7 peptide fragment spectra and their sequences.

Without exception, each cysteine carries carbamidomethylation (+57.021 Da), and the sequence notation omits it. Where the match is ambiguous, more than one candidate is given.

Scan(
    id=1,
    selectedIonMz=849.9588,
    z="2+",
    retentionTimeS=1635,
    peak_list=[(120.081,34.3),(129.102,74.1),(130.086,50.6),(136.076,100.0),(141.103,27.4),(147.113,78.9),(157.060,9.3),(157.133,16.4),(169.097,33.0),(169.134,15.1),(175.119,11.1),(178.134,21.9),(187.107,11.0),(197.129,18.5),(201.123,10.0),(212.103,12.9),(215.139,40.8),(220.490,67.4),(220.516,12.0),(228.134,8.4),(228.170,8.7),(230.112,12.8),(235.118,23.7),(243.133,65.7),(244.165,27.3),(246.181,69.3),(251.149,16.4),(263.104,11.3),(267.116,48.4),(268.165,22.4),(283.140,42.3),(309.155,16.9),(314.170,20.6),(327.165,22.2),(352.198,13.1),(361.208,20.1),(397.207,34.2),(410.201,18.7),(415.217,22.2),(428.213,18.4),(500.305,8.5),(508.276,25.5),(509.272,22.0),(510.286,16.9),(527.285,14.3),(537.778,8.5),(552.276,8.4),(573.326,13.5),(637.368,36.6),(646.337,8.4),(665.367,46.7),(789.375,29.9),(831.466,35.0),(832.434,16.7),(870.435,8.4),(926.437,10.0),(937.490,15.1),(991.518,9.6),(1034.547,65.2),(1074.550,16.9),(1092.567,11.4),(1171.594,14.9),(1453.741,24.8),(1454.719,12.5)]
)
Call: LEATLHPTQTVFDVK
Confidence in the match: 0.99
Not ruled out: none
Calculated mass: 1697.8988 Da; Error: +2.5 ppm; Source protein: Endoplasmic reticulum chaperone BIP (PF3D7_0917900, Q8I2X4); Order not shown by the fragments: L1-E2, T8-Q9
Fragment annotation: 147.113 -> y1, 246.181 -> y2, 361.208 -> y3, 508.276 -> y4, 937.490 -> y8, 1034.547 -> y9, 1171.594 -> y10, 243.133 -> b2, 314.170 -> b3, 415.217 -> b4, 665.367 -> b6, 991.518 -> b9, 1092.567 -> b10, 1453.741 -> b13, 129.102 -> y1-H2O, 130.086 -> y1-NH3, 228.170 -> y2-H2O, 509.272 -> y9-NH3(2+), 397.207 -> b4-H2O, 510.286 -> b5-H2O, 1074.550 -> b10-H2O, 537.778 -> b10-H2O(2+), 215.139 -> a2, 637.368 -> a6, 201.123 -> int(TV), 212.103 -> int(TQ-H2O), 230.112 -> int(TQ), 235.118 -> int(HP), 251.149 -> int(LH), 263.104 -> int(FD), 309.155 -> int(PTQ-H2O), 327.165 -> int(PTQ), 352.198 -> int(TLH), 428.213 -> int(PTQT), 527.285 -> int(PTQTV), 120.081 -> imm(F)

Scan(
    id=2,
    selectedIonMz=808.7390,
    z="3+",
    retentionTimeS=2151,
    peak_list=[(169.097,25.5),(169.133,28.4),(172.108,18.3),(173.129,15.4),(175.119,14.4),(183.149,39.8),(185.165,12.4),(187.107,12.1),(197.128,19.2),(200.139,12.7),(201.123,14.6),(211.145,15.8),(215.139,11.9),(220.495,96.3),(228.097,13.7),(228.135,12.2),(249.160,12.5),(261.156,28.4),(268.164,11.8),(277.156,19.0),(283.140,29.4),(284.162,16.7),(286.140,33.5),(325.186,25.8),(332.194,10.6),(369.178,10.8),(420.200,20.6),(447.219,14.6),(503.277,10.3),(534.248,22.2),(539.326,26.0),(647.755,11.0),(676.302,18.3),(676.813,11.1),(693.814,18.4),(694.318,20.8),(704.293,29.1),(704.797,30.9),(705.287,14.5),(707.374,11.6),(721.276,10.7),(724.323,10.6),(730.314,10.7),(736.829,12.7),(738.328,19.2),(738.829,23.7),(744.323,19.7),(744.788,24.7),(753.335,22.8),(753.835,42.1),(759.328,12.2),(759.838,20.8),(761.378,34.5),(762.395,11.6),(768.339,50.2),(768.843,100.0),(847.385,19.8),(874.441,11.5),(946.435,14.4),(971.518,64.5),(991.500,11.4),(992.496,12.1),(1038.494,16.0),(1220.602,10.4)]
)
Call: IGDIMTTDVVTGSYPINLSDANK
Confidence in the match: 0.90
Not ruled out: none
Calculated mass: 2423.1890 Da; Error: +2.5 ppm; Source protein: Inosine-5'-monophosphate dehydrogenase (PF3D7_0920800, Q8I2U5); Order not shown by the fragments: I1-D3, I4-D8, V9-Y14, P15-I16, N17-L18, N22-K23
Fragment annotation: 261.156 -> y2, 332.194 -> y3, 447.219 -> y4, 534.248 -> y5, 761.378 -> y7, 971.518 -> y9, 286.140 -> b3, 847.385 -> b8

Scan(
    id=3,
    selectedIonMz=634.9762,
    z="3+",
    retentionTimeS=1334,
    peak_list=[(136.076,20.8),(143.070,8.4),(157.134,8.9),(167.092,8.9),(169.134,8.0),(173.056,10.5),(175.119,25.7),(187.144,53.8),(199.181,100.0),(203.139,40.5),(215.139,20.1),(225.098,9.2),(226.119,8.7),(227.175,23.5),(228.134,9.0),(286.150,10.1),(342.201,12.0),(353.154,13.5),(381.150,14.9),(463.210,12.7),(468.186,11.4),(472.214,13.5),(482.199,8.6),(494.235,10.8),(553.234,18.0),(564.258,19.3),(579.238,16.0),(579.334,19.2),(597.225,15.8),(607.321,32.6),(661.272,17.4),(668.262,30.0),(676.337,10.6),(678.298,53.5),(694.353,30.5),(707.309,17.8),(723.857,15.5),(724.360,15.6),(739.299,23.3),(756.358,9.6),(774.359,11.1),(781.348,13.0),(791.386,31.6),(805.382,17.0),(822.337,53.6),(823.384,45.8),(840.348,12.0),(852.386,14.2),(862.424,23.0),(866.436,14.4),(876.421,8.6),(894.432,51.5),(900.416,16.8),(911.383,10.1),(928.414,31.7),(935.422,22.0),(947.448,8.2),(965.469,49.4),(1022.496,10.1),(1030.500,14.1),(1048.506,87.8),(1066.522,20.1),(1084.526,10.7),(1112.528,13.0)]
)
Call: GDGNIGREEIALNTCQR
Confidence in the match: 0.99
Not ruled out: none
Calculated mass: 1901.9014 Da; Error: +2.8 ppm; Source protein: Vesicle-fusing ATPase (PF3D7_0303000, O77313); Order not shown by the fragments: G1-D2, G3-I5, G6-E9, C15-Q16
Fragment annotation: 175.119 -> y1, 463.210 -> y3, 564.258 -> y4, 678.298 -> y5, 791.386 -> y6, 862.424 -> y7, 723.857 -> y12(2+), 173.056 -> b2, 928.414 -> b9, 1112.528 -> b11, 286.150 -> y2-NH3, 661.272 -> y5-NH3, 774.359 -> y6-NH3, 911.383 -> b9-NH3, 900.416 -> a9, 472.214 -> int(GREE), 724.360 -> y12(2+) 13C

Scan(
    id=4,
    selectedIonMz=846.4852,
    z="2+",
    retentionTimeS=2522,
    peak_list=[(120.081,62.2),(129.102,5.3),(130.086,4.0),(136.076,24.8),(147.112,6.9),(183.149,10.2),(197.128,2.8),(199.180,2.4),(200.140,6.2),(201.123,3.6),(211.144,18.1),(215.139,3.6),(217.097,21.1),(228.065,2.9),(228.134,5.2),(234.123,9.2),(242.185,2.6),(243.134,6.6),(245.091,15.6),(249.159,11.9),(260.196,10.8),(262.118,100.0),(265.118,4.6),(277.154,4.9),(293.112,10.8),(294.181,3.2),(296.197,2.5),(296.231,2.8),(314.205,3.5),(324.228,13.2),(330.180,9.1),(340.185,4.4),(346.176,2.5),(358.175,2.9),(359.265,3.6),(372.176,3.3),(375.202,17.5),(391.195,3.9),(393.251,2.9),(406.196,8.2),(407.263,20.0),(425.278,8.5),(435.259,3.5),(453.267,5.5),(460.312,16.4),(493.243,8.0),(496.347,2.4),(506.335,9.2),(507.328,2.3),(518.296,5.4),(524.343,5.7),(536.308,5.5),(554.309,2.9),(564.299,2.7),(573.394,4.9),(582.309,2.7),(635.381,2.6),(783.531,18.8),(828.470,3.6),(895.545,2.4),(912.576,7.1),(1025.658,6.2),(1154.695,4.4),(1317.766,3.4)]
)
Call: FNLYEIEPLITVLK
Confidence in the match: 0.99
Not ruled out: none
Calculated mass: 1690.9546 Da; Error: +0.8 ppm; Source protein: Erythrocyte membrane-associated antigen (PF3D7_0703500, Q8IC35); Order not shown by the fragments: F1-N2, P8-L9
Fragment annotation: 147.112 -> y1, 260.196 -> y2, 359.265 -> y3, 460.312 -> y4, 573.394 -> y5, 783.531 -> y7, 912.576 -> y8, 1025.658 -> y9, 1154.695 -> y10, 1317.766 -> y11, 262.118 -> b2, 375.202 -> b3, 129.102 -> y1-H2O, 130.086 -> y1-NH3, 242.185 -> y2-H2O, 895.545 -> y8-NH3, 245.091 -> b2-NH3, 358.175 -> b3-NH3, 234.123 -> a2, 183.149 -> int(PL-CO), 197.128 -> int(IT-H2O), 200.140 -> int(NL-CO), 201.123 -> int(TV), 211.144 -> int(PL), 215.139 -> int(IT), 228.134 -> int(NL), 243.134 -> int(EI), 249.159 -> int(LY-CO), 265.118 -> int(YE-CO), 277.154 -> int(LY), 293.112 -> int(YE), 296.197 -> int(ITV-H2O), 314.205 -> int(ITV), 324.228 -> int(PLI), 340.185 -> int(IEP), 372.176 -> int(EIE), 391.195 -> int(NLY), 406.196 -> int(LYE), 425.278 -> int(PLIT), 453.267 -> int(IEPL), 524.343 -> int(PLITV), 120.081 -> imm(F), 136.076 -> imm(Y)

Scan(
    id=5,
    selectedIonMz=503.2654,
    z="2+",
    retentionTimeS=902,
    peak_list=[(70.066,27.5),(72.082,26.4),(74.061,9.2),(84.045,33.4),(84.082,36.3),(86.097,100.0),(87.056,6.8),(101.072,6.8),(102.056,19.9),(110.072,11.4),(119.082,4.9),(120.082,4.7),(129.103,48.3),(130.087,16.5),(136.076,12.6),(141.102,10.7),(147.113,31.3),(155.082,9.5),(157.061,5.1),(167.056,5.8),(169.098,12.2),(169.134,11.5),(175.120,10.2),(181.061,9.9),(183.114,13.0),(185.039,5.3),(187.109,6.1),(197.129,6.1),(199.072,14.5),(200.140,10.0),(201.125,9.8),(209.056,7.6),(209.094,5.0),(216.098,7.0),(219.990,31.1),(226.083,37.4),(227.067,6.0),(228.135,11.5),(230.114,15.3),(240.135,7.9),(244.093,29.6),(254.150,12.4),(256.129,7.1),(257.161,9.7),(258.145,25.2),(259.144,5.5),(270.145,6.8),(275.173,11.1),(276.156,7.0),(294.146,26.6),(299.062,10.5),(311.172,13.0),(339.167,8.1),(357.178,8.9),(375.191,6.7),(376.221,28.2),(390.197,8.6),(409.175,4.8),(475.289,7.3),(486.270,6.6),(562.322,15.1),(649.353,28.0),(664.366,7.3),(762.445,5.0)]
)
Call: ENISSVTQK
Confidence in the match: 0.99
Not ruled out: none
Calculated mass: 1004.5138 Da; Error: +2.4 ppm; Source protein: Malate:quinone oxidoreductase (PF3D7_0616800, C6KT09); Order not shown by the fragments: E1-N2
Fragment annotation: 147.113 -> y1, 275.173 -> y2, 376.221 -> y3, 475.289 -> y4, 562.322 -> y5, 649.353 -> y6, 762.445 -> y7, 244.093 -> b2, 357.178 -> b3, 129.103 -> y1-H2O, 130.087 -> y1-NH3, 257.161 -> y2-H2O, 258.145 -> y2-NH3, 226.083 -> b2-H2O, 227.067 -> b2-NH3, 339.167 -> b3-H2O, 102.056 -> a1, 216.098 -> a2, 169.098 -> int(SV-H2O), 183.114 -> int(IS-H2O), 187.109 -> int(SV), 200.140 -> int(NI-CO), 201.125 -> int(IS), 228.135 -> int(NI), 230.114 -> int(TQ), 375.191 -> int(SSVT), 72.082 -> imm(V), 74.061 -> imm(T), 84.045 -> imm(E-H2O), 84.082 -> imm(K-NH3), 86.097 -> imm(L/I), 87.056 -> imm(N), 101.072 -> imm(Q)

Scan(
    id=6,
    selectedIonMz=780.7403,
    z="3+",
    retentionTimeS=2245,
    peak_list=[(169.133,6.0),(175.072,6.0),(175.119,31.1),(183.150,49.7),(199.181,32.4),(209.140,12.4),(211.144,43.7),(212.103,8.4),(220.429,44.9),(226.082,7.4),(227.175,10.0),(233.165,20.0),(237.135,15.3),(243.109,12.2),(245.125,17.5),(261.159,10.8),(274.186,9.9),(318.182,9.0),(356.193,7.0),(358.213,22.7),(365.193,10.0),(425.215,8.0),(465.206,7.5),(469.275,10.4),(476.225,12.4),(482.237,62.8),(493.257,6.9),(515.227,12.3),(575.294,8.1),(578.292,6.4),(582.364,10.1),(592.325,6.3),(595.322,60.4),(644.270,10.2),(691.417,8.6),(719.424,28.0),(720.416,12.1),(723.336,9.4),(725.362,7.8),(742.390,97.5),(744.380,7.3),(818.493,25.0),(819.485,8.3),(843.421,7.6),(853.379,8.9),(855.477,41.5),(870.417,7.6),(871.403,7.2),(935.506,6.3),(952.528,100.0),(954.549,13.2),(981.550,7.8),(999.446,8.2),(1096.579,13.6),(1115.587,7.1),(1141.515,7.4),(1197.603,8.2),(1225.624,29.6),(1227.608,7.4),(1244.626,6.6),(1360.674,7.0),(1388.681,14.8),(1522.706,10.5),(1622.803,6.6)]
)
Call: LLQNIHVYDEYPLFIGYSR
Confidence in the match: 0.99
Not ruled out: none
Calculated mass: 2339.1950 Da; Error: +1.7 ppm; Source protein: Hydroxymethyldihydropterin pyrophosphokinase-dihydropteroate synthase (PF3D7_0810800, Q8IAU3); Order not shown by the fragments: Q3-N4, Y17-S18
Fragment annotation: 175.119 -> y1, 425.215 -> y3, 482.237 -> y4, 595.322 -> y5, 742.390 -> y6, 855.477 -> y7, 952.528 -> y8, 1115.587 -> y9, 1244.626 -> y10, 1522.706 -> y12, 227.175 -> b2, 469.275 -> b4, 582.364 -> b5, 719.424 -> b6, 818.493 -> b7, 981.550 -> b8, 1096.579 -> b9, 1225.624 -> b10, 1388.681 -> b11, 245.125 -> y2-NH3, 465.206 -> y4-NH3, 578.292 -> y5-NH3, 725.362 -> y6-NH3, 935.506 -> y8-NH3, 1227.608 -> y10-NH3, 871.403 -> y14-NH3(2+), 199.181 -> a2, 183.150 -> int(PL-CO), 209.140 -> int(HV-CO), 211.144 -> int(PL), 233.165 -> int(LF-CO), 237.135 -> int(HV), 243.109 -> int(QN), 261.159 -> int(LF), 318.182 -> int(FIG), 356.193 -> int(LQN), 358.213 -> int(PLF), 365.193 -> int(NIH), 515.227 -> int(HVYD)

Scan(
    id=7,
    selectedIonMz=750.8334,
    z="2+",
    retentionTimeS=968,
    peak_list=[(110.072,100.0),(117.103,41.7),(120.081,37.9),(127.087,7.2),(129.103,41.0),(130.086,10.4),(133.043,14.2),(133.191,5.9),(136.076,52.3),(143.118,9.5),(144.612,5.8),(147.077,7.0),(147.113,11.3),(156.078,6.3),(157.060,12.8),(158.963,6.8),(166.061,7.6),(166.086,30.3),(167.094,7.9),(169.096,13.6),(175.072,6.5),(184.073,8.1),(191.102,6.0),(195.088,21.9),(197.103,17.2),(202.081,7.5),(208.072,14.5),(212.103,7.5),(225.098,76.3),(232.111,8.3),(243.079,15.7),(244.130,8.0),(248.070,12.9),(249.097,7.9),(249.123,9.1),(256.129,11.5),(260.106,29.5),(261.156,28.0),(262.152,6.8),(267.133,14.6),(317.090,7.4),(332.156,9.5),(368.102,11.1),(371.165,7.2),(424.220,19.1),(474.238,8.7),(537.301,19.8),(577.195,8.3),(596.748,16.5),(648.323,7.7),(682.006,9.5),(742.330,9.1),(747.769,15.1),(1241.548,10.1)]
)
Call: VCSSCNQQLYNK
Confidence in the match: 0.90
Not ruled out: none
Calculated mass: 1499.6497 Da; Error: +1.7 ppm; Source protein: General transcription factor IIH subunit (PF3D7_1314900, Q8IEG6); Order not shown by the fragments: V1-C2, S3-Q8
Fragment annotation: 147.113 -> y1, 261.156 -> y2, 424.220 -> y3, 537.301 -> y4, 1241.548 -> y10, 260.106 -> b2, 129.103 -> y1-H2O, 130.086 -> y1-NH3, 244.130 -> y2-NH3, 648.323 -> y5-NH3, 232.111 -> a2, 371.165 -> int(NQQ), 133.043 -> imm(C(cam)), 136.076 -> imm(Y)

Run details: Material from Plasmodium falciparum 3D7 was analysed. Interaction partners of the Plasmodium falciparum RING-box protein Rbx1 were identified by Myc-Trap immunoprecipitation from parasites episomally expressing myc-tagged PfRbx1. Wild type D10 parasites processed the same way served as the control, with three experiments each. Sample details: genotype: episomal PfRbx1-myc expression; treatment: Myc-Trap immunoprecipitation; extract: anti-Myc immunoprecipitate eluate. For digestion, trypsin was used. Instrument: Q Exactive HF, HCD.